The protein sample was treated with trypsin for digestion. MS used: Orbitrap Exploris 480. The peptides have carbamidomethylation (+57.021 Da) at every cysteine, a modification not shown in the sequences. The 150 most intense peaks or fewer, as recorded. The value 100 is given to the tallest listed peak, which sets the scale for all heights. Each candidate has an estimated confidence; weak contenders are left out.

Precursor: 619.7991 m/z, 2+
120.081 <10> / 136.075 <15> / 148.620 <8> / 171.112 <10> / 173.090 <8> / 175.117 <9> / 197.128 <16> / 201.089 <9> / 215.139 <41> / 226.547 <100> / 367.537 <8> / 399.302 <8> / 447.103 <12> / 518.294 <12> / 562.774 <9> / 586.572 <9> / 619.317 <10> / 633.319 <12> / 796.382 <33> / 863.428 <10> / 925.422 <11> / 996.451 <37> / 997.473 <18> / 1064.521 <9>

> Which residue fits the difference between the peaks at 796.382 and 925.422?
The observed gap, 129.040, agrees with the residue mass of glutamate (E), 129.043.

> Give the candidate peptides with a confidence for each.
EIAEYDETIR [0.99]

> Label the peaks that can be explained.
136.075 (immonium Y), 175.117 (y1), 215.139 (a2), 518.294 (y4), 633.319 (y5), 796.382 (y6), 925.422 (y7), 996.451 (y8)

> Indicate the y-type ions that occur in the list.
y1, y4, y5, y6, y7 and y8.